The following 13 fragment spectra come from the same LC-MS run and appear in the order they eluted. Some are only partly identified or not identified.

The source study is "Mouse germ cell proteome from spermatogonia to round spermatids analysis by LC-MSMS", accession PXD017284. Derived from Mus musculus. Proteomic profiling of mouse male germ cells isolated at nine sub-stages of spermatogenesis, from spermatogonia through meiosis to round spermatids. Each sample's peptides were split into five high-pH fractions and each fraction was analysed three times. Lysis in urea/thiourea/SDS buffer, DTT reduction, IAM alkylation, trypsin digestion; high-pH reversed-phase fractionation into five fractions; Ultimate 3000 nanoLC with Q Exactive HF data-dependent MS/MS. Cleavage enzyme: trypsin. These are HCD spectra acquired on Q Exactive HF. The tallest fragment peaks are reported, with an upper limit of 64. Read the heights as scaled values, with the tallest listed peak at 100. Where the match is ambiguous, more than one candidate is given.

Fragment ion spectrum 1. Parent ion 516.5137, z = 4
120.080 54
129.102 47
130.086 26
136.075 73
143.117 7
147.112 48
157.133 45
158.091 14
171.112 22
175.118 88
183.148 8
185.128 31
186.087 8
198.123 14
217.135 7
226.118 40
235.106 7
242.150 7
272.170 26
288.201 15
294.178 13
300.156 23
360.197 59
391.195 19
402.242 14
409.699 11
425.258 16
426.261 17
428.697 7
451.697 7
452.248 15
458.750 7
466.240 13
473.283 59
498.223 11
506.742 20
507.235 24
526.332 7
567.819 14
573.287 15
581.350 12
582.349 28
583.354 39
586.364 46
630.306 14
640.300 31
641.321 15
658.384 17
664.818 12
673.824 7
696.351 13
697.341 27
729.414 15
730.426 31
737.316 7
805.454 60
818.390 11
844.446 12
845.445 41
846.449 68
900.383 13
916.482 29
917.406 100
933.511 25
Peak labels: [(175.12, "y1 +R"), (360.20, "y3 +GQ"), (473.28, "y4 +I"), (586.36, "y5 +L"), (818.39, "b8"), (409.70, "b8 2+"), (466.24, "b9 2+ +I"), (573.29, "b11 2+ +VN[Deamidated]"), (630.31, "b12 2+ +N"), (673.82, "b13 2+ +S"), (158.09, "y1-NH3"), (664.82, "b13-H2O 2+")]
Interpretation: GATLSHHNIVN[Deamidated]NSMLIGQR
Reliability: 0.80
Other contenders: GATLSHHNIVNN[Deamidated]SMLIGQR (prob. 0.10)
Species: Mus musculus

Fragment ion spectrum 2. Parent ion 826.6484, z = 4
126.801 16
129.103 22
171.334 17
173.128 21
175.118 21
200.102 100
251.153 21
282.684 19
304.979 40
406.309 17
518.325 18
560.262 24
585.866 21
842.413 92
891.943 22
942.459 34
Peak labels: [(175.12, "y1 +R"), (560.26, "y4 +PC[Carbamidomethyl]Q"), (842.41, "y15 2+"), (891.94, "y16 2+ +V"), (942.46, "y17 2+ +T"), (200.10, "b2 +AQ")]
Interpretation: AQMQTSQLSSQTQTVASTRPPLDSAQPC[Carbamidomethyl]QR isolated at M+1
Reliability: 0.60
Other contenders: n/a

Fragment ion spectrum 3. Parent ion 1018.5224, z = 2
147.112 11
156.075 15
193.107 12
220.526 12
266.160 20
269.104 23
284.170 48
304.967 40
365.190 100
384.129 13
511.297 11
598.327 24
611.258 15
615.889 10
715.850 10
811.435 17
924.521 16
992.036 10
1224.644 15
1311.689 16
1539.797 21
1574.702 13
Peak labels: [(147.11, "y1 +K"), (284.17, "y2 +H"), (511.30, "y4 +NL"), (598.33, "y5 +S"), (811.44, "y7 +NV"), (924.52, "y8 +I"), (1311.69, "y12"), (1539.80, "y14 +DL"), (365.19, "b3 +VQH"), (611.26, "b5 +MD"), (266.16, "y2-H2O"), (269.10, "internal-HM"), (384.13, "internal-HMD")]
Interpretation: VQHMDLSNSVINVSNLHK isolated at M+1
Reliability: 0.99
Other contenders: n/a
Molecular formula: C86H143N27O28S
Monoisotopic mass: 2034.0317 Da
Explained intensity: 71%
Cleavages seen: 10 of 17
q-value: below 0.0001
Species: Mus musculus
Residues the ladder does not order: V1-H3, S7-V10, N12-V13, N15-L16

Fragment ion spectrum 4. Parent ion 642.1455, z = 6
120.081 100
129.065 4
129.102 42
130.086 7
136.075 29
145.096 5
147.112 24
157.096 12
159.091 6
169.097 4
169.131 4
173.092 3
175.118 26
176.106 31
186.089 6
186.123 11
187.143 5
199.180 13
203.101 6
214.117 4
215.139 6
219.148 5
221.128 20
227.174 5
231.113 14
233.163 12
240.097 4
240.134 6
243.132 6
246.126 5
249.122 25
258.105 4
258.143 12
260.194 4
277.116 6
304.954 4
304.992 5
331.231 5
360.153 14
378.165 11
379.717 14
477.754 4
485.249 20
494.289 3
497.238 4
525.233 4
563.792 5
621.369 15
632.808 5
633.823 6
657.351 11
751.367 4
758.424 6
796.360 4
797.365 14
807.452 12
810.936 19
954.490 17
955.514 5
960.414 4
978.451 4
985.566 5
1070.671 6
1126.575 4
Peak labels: [(175.12, "y1 +R"), (621.37, "y5"), (758.42, "y6 +H"), (379.72, "y6 2+"), (985.57, "y9 +GGL"), (810.94, "y15 2+"), (249.12, "b2 +FT"), (378.17, "b3 +E"), (525.23, "b4 +F"), (231.11, "b2-H2O"), (360.15, "b3-H2O"), (221.13, "a2"), (497.24, "a4"), (215.14, "internal-IE-CO"), (240.10, "internal-EQ-H2O"), (243.13, "internal-IE"), (258.11, "internal-EQ"), (277.12, "internal-EF"), (120.08, "imm. F"), (136.08, "imm. Y")]
Interpretation: FTEFIEQYTGHVQQQDHHPPQQGQGGLHGIYLR isolated at M+2
Reliability: 0.90
Other contenders: n/a
Molecular formula: C172H249N51O51
Monoisotopic mass: 3844.8459 Da
Explained intensity: 47%
Cleavages seen: 8 of 32
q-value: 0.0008
Species: Mus musculus
Residues the ladder does not order: F1-T2, I5-H18, P19-Q24, G25-L27, G29-L32

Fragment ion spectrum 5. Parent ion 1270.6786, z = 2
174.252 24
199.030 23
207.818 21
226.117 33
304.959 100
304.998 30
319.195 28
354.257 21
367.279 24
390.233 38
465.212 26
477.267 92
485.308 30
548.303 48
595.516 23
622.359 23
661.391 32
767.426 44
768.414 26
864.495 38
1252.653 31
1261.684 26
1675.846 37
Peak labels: [(319.20, "y3 +ATK"), (390.23, "y4 +A"), (477.27, "y5 +S"), (548.30, "y6 +A"), (661.39, "y7 +L"), (485.31, "b4"), (622.36, "b5 +H"), (864.50, "b7 +EI")]
Interpretation: KKVEHEISEGNVATAAAAALASAATK isolated at M+2
Reliability: 0.85
Other contenders: n/a
Molecular formula: C108H184N32O38
Monoisotopic mass: 2537.3449 Da
Explained intensity: 40%
Cleavages seen: 8 of 25
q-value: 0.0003
Species: Mus musculus
Residues the ladder does not order: K1-E4, E6-I7, S8-A19, A24-K26

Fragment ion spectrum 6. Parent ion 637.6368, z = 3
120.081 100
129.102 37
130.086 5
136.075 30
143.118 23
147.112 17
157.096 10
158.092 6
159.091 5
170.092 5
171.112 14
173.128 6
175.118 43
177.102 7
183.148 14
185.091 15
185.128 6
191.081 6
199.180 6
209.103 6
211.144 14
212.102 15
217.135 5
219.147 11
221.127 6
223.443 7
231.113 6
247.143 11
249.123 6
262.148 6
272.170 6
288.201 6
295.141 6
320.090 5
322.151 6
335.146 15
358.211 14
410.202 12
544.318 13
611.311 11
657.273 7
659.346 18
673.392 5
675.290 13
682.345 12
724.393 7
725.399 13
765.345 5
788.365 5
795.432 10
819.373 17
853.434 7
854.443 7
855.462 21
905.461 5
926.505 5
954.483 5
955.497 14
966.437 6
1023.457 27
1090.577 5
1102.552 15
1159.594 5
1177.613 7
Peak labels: [(175.12, "y1 +R"), (288.20, "y2 +L"), (544.32, "y4 +QQ"), (659.35, "y5 +D"), (819.37, "y6 +C[Carbamidomethyl]"), (966.44, "y7 +F"), (1023.46, "y8 +G"), (209.10, "b2 +AH"), (675.29, "b6"), (788.37, "b7 +L"), (158.09, "y1-NH3"), (657.27, "b6-H2O"), (120.08, "imm. F"), (136.08, "imm. Y")]
Interpretation: AHAYMTLVGFC[Carbamidomethyl]DQQLR isolated at M+1
Reliability: 0.99
Other contenders: n/a
Molecular formula: C83H128N24O24S2
Monoisotopic mass: 1908.8975 Da
Explained intensity: 38%
Cleavages seen: 10 of 15
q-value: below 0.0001
Species: Mus musculus
Residues the ladder does not order: A1-H2, A3-T6

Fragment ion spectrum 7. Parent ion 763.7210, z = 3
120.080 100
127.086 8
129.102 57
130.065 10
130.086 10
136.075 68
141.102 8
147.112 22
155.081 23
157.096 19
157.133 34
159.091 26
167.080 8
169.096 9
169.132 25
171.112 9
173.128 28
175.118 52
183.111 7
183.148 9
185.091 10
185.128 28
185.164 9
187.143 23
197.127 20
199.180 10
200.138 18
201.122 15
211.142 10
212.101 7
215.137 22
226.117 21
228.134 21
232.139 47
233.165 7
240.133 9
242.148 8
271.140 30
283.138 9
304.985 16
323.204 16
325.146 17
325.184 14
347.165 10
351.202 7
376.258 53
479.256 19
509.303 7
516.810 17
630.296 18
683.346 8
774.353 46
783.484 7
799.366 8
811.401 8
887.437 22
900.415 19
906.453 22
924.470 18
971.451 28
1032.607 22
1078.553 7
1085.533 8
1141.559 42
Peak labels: [(175.12, "y1 +R"), (232.14, "y2 +G"), (347.17, "y3 +N[Deamidated]"), (630.30, "y5 +PW"), (774.35, "y7 +GS"), (887.44, "y8 +L"), (683.35, "y13 2+"), (811.40, "b10"), (924.47, "b11 +L"), (1078.55, "b13 +PG"), (906.45, "b11-H2O"), (226.12, "internal-PAG"), (228.13, "internal-GGI"), (283.14, "internal-PAGG"), (325.18, "internal-PVQ"), (351.20, "internal-PGPV"), (479.26, "internal-PGPVQ"), (509.30, "internal-PAGGIL"), (159.09, "imm. W")]
Interpretation: SGSPSPAGGILPGPVQLGSPWN[Deamidated]GR
Reliability: 0.90
Other contenders: n/a
Molecular formula: C101H157N29O32
Monoisotopic mass: 2288.1549 Da
Explained intensity: 29%
Cleavages seen: 9 of 23
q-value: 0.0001
Species: Mus musculus
Residues the ladder does not order: S1-I10, P12-G13, P14-Q16, G18-S19, P20-W21

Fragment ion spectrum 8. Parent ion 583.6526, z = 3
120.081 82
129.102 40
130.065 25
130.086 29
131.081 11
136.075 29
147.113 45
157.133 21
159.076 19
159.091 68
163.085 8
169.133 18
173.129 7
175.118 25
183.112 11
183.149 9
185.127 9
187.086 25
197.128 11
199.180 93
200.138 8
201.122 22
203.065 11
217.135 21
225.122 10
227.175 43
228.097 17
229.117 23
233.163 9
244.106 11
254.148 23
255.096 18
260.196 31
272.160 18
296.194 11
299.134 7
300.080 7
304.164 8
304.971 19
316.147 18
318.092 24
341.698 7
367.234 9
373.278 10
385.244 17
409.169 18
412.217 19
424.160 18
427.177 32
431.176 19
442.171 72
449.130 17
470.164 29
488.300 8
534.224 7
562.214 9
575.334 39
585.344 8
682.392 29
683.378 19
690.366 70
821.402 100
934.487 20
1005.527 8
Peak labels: [(147.11, "y1 +K"), (260.20, "y2 +L"), (373.28, "y3 +L"), (488.30, "y4 +D"), (575.33, "y5 +S"), (690.37, "y6 +D"), (821.40, "y7 +M"), (934.49, "y8 +I"), (1005.53, "y9 +A"), (227.18, "b2 +LL"), (385.24, "b4 +SA"), (129.10, "y1-H2O"), (130.09, "y1-NH3"), (296.19, "b3-H2O"), (367.23, "b4-H2O"), (199.18, "a2"), (254.15, "internal-LSA-H2O"), (272.16, "internal-LSA"), (300.08, "internal-DSD-H2O"), (316.15, "internal-SDL"), (318.09, "internal-DSD"), (431.18, "internal-DSDL"), (449.13, "internal-MDSD")]
Interpretation: LLSAIGTSAIMDSDLLK isolated at M+1
Reliability: 0.99
Other contenders: n/a
Molecular formula: C76H134N18O26S
Monoisotopic mass: 1746.9437 Da
Explained intensity: 46%
Cleavages seen: 11 of 16
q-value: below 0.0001
Residues the ladder does not order: S3-A4, I5-S8

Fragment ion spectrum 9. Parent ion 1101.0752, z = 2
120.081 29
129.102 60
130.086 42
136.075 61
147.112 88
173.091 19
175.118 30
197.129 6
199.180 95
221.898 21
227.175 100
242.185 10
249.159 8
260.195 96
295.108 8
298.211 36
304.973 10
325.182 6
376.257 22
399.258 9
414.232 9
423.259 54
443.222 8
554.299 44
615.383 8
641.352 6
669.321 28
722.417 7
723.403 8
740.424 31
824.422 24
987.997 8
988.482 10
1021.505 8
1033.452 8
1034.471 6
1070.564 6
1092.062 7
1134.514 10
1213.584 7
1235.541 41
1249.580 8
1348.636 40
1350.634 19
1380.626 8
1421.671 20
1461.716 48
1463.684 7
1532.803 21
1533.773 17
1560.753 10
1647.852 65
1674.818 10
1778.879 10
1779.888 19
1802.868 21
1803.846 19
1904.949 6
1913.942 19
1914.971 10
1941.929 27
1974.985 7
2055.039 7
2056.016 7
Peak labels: [(147.11, "y1 +K"), (260.20, "y2 +L"), (423.26, "y3 +Y"), (554.30, "y4 +M"), (669.32, "y5 +D"), (1033.45, "y9"), (1134.51, "y10 +T"), (1235.54, "y11 +T"), (1348.64, "y12 +L"), (1461.72, "y13 +I"), (1674.82, "y15 +NV"), (1802.87, "y17 +GA"), (1974.99, "y19 +AT"), (988.00, "y19 2+"), (227.18, "b2 +IL"), (298.21, "b3 +A"), (399.26, "b4 +T"), (641.35, "b7 +GAN"), (740.42, "b8 +V"), (1532.80, "b16"), (1647.85, "b17 +D"), (1778.88, "b18 +M"), (1941.93, "b19 +Y"), (2055.04, "b20 +L"), (129.10, "y1-H2O"), (130.09, "y1-NH3"), (242.19, "y2-H2O"), (722.42, "b8-H2O"), (723.40, "b8-NH3"), (199.18, "a2"), (1913.94, "a19"), (1092.06, "precursor-H2O 2+"), (173.09, "internal-AT"), (295.11, "internal-MY"), (136.08, "imm. Y"), (1779.89, "b18 isotope")]
Interpretation: ILATGANVILTTGGIDDMYLK plus a sodium ion in place of a proton (+21.982 Da), site not determined
Reliability: 0.90
Other contenders: n/a

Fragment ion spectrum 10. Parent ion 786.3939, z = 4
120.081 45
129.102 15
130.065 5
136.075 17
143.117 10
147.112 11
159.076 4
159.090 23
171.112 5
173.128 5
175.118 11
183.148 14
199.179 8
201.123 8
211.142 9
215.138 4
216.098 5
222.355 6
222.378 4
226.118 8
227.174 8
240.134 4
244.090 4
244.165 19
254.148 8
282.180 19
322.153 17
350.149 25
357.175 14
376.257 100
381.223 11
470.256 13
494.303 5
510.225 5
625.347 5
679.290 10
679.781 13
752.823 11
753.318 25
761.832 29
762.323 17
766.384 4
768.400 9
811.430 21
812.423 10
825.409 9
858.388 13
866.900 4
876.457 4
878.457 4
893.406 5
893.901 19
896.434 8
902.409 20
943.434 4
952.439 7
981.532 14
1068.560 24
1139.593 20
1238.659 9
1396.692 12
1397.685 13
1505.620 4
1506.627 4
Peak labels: [(147.11, "y1 +K"), (244.17, "y2 +P"), (381.22, "y3 +H"), (494.30, "y4 +L"), (625.35, "y5 +M"), (811.43, "y6 +W"), (981.53, "y8 +GI"), (1068.56, "y9 +S"), (1139.59, "y10 +A"), (1238.66, "y11 +V"), (470.26, "y13 3+ +AV"), (761.83, "b14 2+"), (866.90, "b16 2+ +PI"), (902.41, "b17 2+ +A"), (129.10, "y1-H2O"), (679.29, "b13-H2O 2+"), (679.78, "b13-NH3 2+"), (1505.62, "b14-NH3"), (752.82, "b14-H2O 2+"), (753.32, "b14-NH3 2+"), (858.39, "b16-NH3 2+"), (893.41, "b17-H2O 2+"), (893.90, "b17-NH3 2+"), (943.43, "b18-NH3 2+"), (143.12, "internal-VA-CO"), (159.08, "internal-AS"), (171.11, "internal-VA"), (183.15, "internal-PI-CO"), (211.14, "internal-PI"), (216.10, "internal-ASG"), (282.18, "internal-PIA"), (120.08, "imm. F"), (159.09, "imm. W"), (1506.63, "b14-NH3 isotope")]
Interpretation: QGEEEVASHHEAAFPIAVVASGIWMLHPK isolated at M+2
Reliability: 0.90
Other contenders: n/a
Molecular formula: C142H214N38O41S
Monoisotopic mass: 3139.5549 Da
Explained intensity: 56%
Cleavages seen: 13 of 28
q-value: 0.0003
Species: Mus musculus
Residues the ladder does not order: Q1-F14, P15-I16, G22-I23

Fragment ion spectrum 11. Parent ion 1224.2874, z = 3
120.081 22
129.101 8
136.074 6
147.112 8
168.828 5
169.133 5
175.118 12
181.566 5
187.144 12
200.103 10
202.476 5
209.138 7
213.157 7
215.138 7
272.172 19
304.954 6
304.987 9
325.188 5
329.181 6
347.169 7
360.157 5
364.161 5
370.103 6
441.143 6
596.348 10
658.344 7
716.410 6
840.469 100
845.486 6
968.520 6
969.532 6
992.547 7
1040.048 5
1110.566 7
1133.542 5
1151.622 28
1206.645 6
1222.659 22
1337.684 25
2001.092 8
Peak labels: [(175.12, "y1 +R"), (272.17, "y2 +P"), (596.35, "y5 +PLN"), (840.47, "y7 +PF"), (1151.62, "y10 +PVD"), (1222.66, "y11 +A"), (1337.68, "y12 +D"), (215.14, "b2 +TL"), (329.18, "b3 +N"), (992.55, "b9"), (187.14, "a2"), (213.16, "internal-IV"), (325.19, "internal-PLN"), (360.16, "internal-DPF"), (120.08, "imm. F")]
Interpretation: TLNVNSLLHIVGHGDFQMNQIDAPVDPFPLNPR isolated at M+2
Reliability: 0.90
Other contenders: n/a
Molecular formula: C164H254N46O48S
Monoisotopic mass: 3667.8569 Da
Explained intensity: 64%
Cleavages seen: 10 of 32
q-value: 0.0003
Species: Mus musculus
Residues the ladder does not order: T1-L2, V4-H9, I10-I21, P24-D26, P27-F28, P29-N31

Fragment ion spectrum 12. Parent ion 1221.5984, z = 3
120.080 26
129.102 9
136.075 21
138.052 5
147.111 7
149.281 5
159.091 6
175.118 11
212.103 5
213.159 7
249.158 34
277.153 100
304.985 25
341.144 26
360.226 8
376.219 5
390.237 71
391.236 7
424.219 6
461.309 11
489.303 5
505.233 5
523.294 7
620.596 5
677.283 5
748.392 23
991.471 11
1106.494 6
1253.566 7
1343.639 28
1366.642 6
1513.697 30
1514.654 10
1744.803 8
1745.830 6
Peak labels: [(175.12, "y1 +R"), (748.39, "y7"), (991.47, "y9 +QD"), (1106.49, "y10 +D"), (1253.57, "y11 +F"), (1366.64, "y12 +L"), (1343.64, "y24 2+"), (1513.70, "y27 2+ +PQD"), (277.15, "b2 +LY"), (390.24, "b3 +L"), (489.30, "b4 +V"), (249.16, "a2"), (461.31, "a4"), (213.16, "internal-LV"), (341.14, "internal-PQD"), (360.23, "internal-LVF"), (376.22, "internal-YLV"), (120.08, "imm. F"), (136.08, "imm. Y")]
Interpretation: LYLVFPQDPSALSDSFHHLQLFDQDSSNVVSR isolated at M+1
Reliability: 0.90
Other contenders: n/a
Molecular formula: C165H245N43O52
Monoisotopic mass: 3660.7849 Da
Explained intensity: 78%
Cleavages seen: 11 of 31
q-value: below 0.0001
Species: Mus musculus
Residues the ladder does not order: L1-Y2, P6-D8, P9-Q20, Q24-D25, S26-S31

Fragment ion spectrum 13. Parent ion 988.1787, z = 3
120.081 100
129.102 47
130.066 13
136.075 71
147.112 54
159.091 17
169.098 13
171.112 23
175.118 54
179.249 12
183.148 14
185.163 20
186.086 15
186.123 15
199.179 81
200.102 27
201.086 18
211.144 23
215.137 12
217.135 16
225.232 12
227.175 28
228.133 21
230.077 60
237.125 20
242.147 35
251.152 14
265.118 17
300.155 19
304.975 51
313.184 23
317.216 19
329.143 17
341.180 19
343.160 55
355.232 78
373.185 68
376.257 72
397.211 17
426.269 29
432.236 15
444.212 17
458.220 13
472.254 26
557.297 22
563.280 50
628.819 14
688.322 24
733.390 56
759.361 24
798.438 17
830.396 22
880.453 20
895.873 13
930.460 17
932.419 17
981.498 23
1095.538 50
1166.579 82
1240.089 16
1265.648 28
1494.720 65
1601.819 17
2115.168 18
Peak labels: [(147.11, "y1 +K"), (317.22, "y3 +AV"), (432.24, "y4 +D"), (563.28, "y5 +M"), (733.39, "y7 +GL"), (880.45, "y8 +F"), (981.50, "y9 +T"), (1095.54, "y10 +N"), (1166.58, "y11 +A"), (1265.65, "y12 +V"), (1494.72, "y14 +NN[Deamidated]"), (227.18, "b2 +LI"), (355.23, "b3 +Q"), (426.27, "b4 +A"), (798.44, "b7 +PFQ"), (129.10, "y1-H2O"), (199.18, "a2"), (242.15, "internal-AAV"), (313.18, "internal-IQA"), (329.14, "internal-NN[Deamidated]V"), (343.16, "internal-LNN[Deamidated]"), (373.19, "internal-PFQ"), (472.25, "internal-PFQV"), (688.32, "internal-PFQVTD"), (120.08, "imm. F")]
Interpretation: LIQAPFQVTDAAVLNN[Deamidated]VANTFGLMDAVK isolated at M+1
Reliability: 0.45
Other contenders: LIQAPFQVTDAAVLN[Deamidated]NVANTFGLMDAVK isolated at M+1 (prob. 0.45)
Species: Mus musculus